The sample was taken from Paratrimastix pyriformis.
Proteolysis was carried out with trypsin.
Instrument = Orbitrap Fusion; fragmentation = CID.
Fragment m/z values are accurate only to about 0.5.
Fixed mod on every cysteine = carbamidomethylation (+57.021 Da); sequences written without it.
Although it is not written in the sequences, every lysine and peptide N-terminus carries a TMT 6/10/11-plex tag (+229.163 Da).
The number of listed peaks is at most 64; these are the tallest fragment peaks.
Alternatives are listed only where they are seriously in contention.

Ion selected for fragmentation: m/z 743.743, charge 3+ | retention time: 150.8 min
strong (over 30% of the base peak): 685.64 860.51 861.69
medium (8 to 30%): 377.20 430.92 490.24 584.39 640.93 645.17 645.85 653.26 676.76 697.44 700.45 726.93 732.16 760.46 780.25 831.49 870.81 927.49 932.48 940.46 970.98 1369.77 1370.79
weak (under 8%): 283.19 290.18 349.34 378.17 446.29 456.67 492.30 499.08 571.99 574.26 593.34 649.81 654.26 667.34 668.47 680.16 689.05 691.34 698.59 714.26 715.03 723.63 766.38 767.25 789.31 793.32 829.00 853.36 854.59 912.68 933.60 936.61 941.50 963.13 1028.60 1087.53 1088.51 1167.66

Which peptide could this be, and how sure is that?
LLQLYPGQFSSLYLSDR
Reliability: 0.99
Not ruled out: none

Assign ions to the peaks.
- 290.18: y2 +DR
- 377.20: y3 +S
- 490.24: y4 +L
- 653.26: y5 +Y
- 766.38: y6 +L
- 853.36: y7 +S
- 940.46: y8 +S
- 1087.53: y9 +F
- 1369.77: y12 +PGQ
- 685.64: y12++
- 584.39: b3 +LLQ
- 697.44: b4 +L
- 860.51: b5 +Y
- 430.92: b5++
- 571.99: b8++ +PGQ
- 645.85: b9++ +F
- 689.05: b10++ +S
- 870.81: b13++ +SLY
- 927.49: b14++ +L
- 970.98: b15++ +S
- 676.76: y12-NH3++ or y12-H2O++
- 378.17: y3 isotope
- 654.26: y5 isotope
- 698.59: b4 isotope
- 861.69: b5 isotope
- 941.50: y8 isotope
- 1088.51: y9 isotope

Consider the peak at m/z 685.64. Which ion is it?
The ion observed at m/z 685.64 is y12++. It represents the last 12 residues (PGQFSSLYLSDR), charge 2+.